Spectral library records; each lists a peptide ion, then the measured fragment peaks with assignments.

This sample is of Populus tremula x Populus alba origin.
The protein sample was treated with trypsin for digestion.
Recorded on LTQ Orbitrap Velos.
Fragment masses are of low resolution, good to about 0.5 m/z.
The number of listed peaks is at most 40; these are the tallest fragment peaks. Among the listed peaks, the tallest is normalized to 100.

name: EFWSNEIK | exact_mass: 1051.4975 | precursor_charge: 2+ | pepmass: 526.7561
159.11 / 9 "imm(W)"; 187.06 / 14; 231.11 / 9; 249.13 / 9 "a2"; 259.08 / 7 "b2-18"; 260.15 / 16 "y2"
277.15 / 7 "b2"; 347.21 / 6; 357.14 / 11; 371.40 / 12; 380.26 / 37; 388.90 / 89 "y6(2+)"
416.19 / 14; 417.19 / 17; 440.92 / 19; 441.79 / 16; 445.21 / 60 "b3-18"; 450.46 / 25
483.16 / 17; 486.19 / 20 "y4-17"; 490.94 / 20; 500.06 / 17; 503.35 / 13 "y4"; 555.39 / 5
572.43 / 6 "y5-18"; 573.38 / 16 "y5-17"; 590.37 / 100 "y5"; 591.33 / 25 "y5 iso1"; 628.29 / 5; 635.65 / 5
646.43 / 5 "b5-18"; 679.36 / 5; 775.37 / 27 "b6-18"; 776.42 / 47 "y6"; 777.47 / 11 "y6 iso1"; 870.60 / 6
871.55 / 5; 887.64 / 7; 888.47 / 30 "b7-18"; 889.51 / 21 "b7-18 iso1"
Est. probability: 0.99

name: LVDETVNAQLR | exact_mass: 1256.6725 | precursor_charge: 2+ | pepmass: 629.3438
185.11 / 10 "a2"; 213.13 / 7 "b2"; 288.22 / 15 "y2"; 328.20 / 10 "b3"; 416.23 / 25 "y3"; 417.31 / 6 "y3 iso1"
457.26 / 14 "b4"; 487.35 / 28 "y4"; 488.34 / 6 "y4 iso1"; 505.84 / 11; 512.50 / 8; 514.43 / 22 "y9-18(2+)"
523.42 / 21 "y9(2+)"; 540.31 / 8 "b5-18"; 541.62 / 8; 543.67 / 15; 558.35 / 18 "b5"; 597.46 / 15
601.34 / 79 "y5"; 602.45 / 28 "y5 iso1"; 610.94 / 36; 612.20 / 31; 617.00 / 19; 620.52 / 67 "precursor-18(2+)"
657.47 / 17 "b6"; 700.49 / 44 "y6"; 701.42 / 19 "y6 iso1"; 754.49 / 8 "b7-17"; 771.43 / 10 "b7"; 801.48 / 38 "y7"
802.51 / 17 "y7 iso1"; 842.46 / 7 "b8"; 930.57 / 18 "y8"; 931.64 / 8 "y8 iso1"; 970.50 / 17 "b9"; 1028.56 / 17 "y9-17"
1045.59 / 100 "y9"; 1046.60 / 33 "y9 iso1"; 1065.64 / 7 "b10-18"; 1083.69 / 10 "b10"
Est. probability: 0.99

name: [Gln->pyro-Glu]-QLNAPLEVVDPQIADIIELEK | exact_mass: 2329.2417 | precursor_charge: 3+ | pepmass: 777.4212
339.12 / 35 "b3"; 340.21 / 17; 382.24 / 6 "a4"; 410.21 / 27 "b4"; 439.32 / 7; 507.27 / 9 "b5"
518.31 / 16 "y4"; 539.17 / 8; 549.07 / 11; 611.40 / 6; 620.47 / 15 "b6"; 631.45 / 9 "y5"
635.02 / 26 "y11(2+)"; 636.07 / 6; 653.47 / 12; 673.34 / 7; 692.22 / 14 "b13-18(2+) or y12(2+)"; 724.46 / 13
733.39 / 15; 741.27 / 11; 742.46 / 17; 749.53 / 25 "b7"; 759.28 / 87; 760.25 / 62
848.55 / 13 "b8"; 849.51 / 8 "b8 iso1"; 859.65 / 24 "y7"; 860.63 / 6 "y7 iso1"; 930.65 / 19 "y8"; 931.64 / 10 "y8 iso1"
947.46 / 13 "b9"; 948.53 / 14; 961.38 / 100 "y17(2+)"; 962.10 / 21; 965.32 / 7; 1007.36 / 6
1043.71 / 12 "y9"; 1227.02 / 7; 1268.96 / 5 "y11"; 1383.95 / 7 "y12"
Est. probability: 0.99

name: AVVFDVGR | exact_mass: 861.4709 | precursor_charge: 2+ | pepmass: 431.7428
143.04 / 9 "a2"; 171.10 / 20 "b2"; 199.13 / 10; 207.12 / 5; 208.91 / 7; 210.94 / 7
225.11 / 8; 227.21 / 12; 232.13 / 5 "y2"; 270.19 / 21 "b3"; 320.82 / 39; 322.97 / 19
341.09 / 11; 341.97 / 17; 342.98 / 90; 343.99 / 39; 346.77 / 53 "y6(2+)"; 413.11 / 15
414.07 / 26; 415.05 / 19; 417.24 / 10 "b4"; 422.47 / 18; 423.47 / 19; 425.25 / 10
446.32 / 17 "y4"; 517.29 / 8; 532.59 / 7; 533.56 / 6; 541.91 / 21; 562.72 / 5
567.09 / 5; 593.31 / 56 "y5"; 594.34 / 22 "y5 iso1"; 630.51 / 6; 636.40 / 20; 637.41 / 19
640.28 / 6; 692.38 / 100 "y6"; 693.38 / 34 "y6 iso1"; 694.46 / 8
Est. probability: 0.99